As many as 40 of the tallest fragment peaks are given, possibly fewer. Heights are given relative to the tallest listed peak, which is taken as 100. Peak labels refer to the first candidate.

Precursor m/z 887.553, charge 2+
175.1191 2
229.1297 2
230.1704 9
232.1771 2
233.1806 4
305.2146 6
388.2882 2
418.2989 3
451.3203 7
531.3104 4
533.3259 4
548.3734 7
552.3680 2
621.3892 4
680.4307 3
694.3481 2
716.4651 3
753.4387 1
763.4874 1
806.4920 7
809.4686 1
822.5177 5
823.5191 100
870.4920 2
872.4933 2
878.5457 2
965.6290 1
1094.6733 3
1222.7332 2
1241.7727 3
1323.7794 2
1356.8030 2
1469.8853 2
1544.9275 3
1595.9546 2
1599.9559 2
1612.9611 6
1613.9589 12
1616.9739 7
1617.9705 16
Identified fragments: 305.2146 cleaved tag | 418.2989 b1 | 451.3203 y1 | 533.3259 b2 | 552.3680 y2 | 621.3892 y6++ | 680.4307 y4 | 809.4686 y5 | 878.5457 p-H2O++ | 965.6290 b3 | 1094.6733 b4 | 1222.7332 b6 | 1241.7727 y6 | 1323.7794 b7 | 1356.8030 y7
Best candidate: (+304.21)-LDK(+304.21)EGATK(+304.21) [99%]
Mods: a TMTpro tag on the N-terminus, a TMTpro tag on K3 and a TMTpro tag on K8; Bond coverage: 6 of 7; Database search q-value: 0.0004; Species: Homo sapiens; Neutral mass: 1773.091 Da; Stretches of unproven order: G5-A6

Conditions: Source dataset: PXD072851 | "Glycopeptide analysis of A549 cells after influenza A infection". Sample details: organism: Homo sapiens; influenza A virus; strain: A549; material: cells; fraction: F14. Digestion of the proteins employed trypsin. These are HCD spectra.